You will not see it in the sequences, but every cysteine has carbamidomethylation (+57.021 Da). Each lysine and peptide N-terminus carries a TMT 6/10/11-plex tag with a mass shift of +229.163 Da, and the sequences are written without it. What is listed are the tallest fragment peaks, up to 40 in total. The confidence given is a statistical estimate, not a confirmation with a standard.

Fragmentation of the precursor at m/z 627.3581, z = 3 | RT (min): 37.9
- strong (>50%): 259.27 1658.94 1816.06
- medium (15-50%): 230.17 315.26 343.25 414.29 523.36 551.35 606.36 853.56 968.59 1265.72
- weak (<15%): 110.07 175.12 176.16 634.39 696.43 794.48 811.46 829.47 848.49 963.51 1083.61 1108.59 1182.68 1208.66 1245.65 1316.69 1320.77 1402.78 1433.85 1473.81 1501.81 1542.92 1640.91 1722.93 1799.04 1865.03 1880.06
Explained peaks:
110.07	immonium H
175.12	y1
230.17	cleaved tag
315.26	a1
343.25	b1
414.29	b2
523.36	a3
551.35	b3
634.39	b4-CH4SO
848.49	b6-CH4SO
853.56	y5
963.51	b7-CH4SO
968.59	y6
1083.61	y7
1182.68	y8
1265.72	y9-CH4SO
1320.77	b8-CH4SO
1402.78	y10-CH4SO
1433.85	b9-CH4SO
1473.81	y11-CH4SO
1880.06	parent
Suggested sequence: LAHM(ox)VDDKLHAR (99%)
Monoisotopic mass: 1879.0504 Da
Mass error: +1.1 ppm
Bonds covered: 8 of 11
Organism: Bacillus subtilis
Observed mass: 1879.052 Da
Order not fixed by the main ion series: K8-A11

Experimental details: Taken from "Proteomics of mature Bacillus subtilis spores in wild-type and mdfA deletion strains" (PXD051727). The material is from Bacillus subtilis PY79. Sample conditions: strain: PY79; material: mature spores; extract: high pH reversed-phase peptide fraction; fraction: 5. Enzymatic digestion was performed using trypsin. Measurements were performed with Orbitrap Fusion as the instrument.